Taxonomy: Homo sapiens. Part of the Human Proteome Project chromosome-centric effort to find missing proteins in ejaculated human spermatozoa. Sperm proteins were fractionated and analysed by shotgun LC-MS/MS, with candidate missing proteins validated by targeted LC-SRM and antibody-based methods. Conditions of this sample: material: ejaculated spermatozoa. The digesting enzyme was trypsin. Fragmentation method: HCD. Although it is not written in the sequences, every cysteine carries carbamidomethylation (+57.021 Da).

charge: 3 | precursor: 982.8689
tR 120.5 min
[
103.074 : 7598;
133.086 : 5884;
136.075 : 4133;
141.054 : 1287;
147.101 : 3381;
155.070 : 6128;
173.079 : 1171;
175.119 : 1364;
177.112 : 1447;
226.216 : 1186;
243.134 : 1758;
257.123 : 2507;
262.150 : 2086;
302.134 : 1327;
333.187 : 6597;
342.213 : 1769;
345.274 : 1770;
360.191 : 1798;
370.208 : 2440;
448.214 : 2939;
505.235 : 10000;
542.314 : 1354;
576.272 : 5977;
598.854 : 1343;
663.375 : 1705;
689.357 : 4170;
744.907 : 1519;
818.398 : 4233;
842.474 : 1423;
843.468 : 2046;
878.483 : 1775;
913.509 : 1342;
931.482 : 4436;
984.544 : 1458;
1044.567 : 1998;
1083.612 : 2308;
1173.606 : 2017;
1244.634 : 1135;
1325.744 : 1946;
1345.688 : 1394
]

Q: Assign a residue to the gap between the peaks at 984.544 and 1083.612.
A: The match is valine (V): gap 99.068, residue mass 99.068.

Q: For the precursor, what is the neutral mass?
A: Neutral mass = 3 × (m/z − 1.00728) = 2945.585 Da.

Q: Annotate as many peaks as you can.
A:
mz,ion
175.119,y1
262.150,y2
333.187,y3
448.214,y4
505.235,y5
576.272,y6
689.357,y7
818.398,y8
931.482,y9
1044.567,y10
1173.606,y11
1244.634,y12
1345.688,y13
370.208,b5
842.474,b9
913.509,b10
984.544,b11
1083.612,b12
1325.744,b14
342.213,a5
243.134,internal LE
257.123,internal GAGA
302.134,internal TAE
360.191,internal PVY
136.075,Y immonium

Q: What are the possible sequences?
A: {"IGAGAPVYLAAVLEYLTAEILELAGN(deam)ASR": 0.99}

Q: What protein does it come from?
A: Histone H2A type 1-A (H2AC1, Q96QV6), residues 44 to 72.

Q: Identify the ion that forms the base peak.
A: The ion y5 accounts for m/z 505.235: the last 5 residues (GNASR), charge 1+.